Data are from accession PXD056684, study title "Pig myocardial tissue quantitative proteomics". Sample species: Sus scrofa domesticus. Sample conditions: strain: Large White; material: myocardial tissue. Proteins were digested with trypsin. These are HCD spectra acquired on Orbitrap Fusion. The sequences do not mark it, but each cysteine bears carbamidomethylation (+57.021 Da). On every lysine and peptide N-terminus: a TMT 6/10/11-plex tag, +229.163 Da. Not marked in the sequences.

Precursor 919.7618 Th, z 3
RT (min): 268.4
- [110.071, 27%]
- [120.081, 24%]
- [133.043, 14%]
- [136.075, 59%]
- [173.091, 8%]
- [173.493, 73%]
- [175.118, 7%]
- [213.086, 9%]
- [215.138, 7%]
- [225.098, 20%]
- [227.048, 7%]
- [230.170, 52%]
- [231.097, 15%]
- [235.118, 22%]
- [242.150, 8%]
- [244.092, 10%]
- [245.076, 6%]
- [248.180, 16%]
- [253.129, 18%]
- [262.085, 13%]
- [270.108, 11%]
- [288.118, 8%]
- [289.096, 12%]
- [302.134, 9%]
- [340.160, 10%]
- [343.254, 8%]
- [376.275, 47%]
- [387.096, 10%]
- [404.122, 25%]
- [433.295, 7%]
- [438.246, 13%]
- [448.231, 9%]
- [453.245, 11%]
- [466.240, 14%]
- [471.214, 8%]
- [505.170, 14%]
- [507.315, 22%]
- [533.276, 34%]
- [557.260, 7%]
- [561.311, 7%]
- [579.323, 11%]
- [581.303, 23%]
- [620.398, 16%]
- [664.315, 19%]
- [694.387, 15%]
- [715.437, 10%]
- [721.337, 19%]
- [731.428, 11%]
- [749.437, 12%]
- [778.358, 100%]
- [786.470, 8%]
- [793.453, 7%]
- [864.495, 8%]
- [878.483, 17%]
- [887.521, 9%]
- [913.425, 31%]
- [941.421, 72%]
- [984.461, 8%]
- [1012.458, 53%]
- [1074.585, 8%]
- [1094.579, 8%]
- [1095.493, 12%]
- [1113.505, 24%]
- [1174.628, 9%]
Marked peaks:
y2 253.129
y3 340.160
y4 453.245
y6 581.303
y7 694.387
y8 793.453
y9 864.495
y11 1094.579
b3 533.276
b4 664.315
b5 721.337
b6 778.358
b7 941.421
b8 1012.458
b9 1113.505
y2-18 235.118
b9-18 1095.493
a7 913.425
a8 984.461
internal-AT 173.091
internal-TE-18 213.086
internal-SH 225.098
internal-TE 231.097
internal-IGA 242.150
internal-QD 244.092
internal-TC 262.085
internal-CQ 289.096
internal-TEA 302.134
internal-CQD 404.122
internal-TCQD 505.170
immonium H 110.071
immonium F 120.081
immonium C(cam) 133.043
immonium Y 136.075
whole tag 230.170
Match: TSDMGGYATCQDFTEAVIGALSHP
Confidence: 0.99
Alternatives: none
Modifications: only the fixed ones | Elemental formula: C115[13C]4H182N29[15N]O41S2 | Calculated mass: 2756.2625 Da | Explained intensity: 67% | Backbone bonds with an ion: 15 of 23 | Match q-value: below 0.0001 | Species: Sus scrofa | Neutral mass: 2756.264 Da | Order not fixed by the main ion series: T1-D3, C10-F13, T14-E15, G19-A20, H23-P24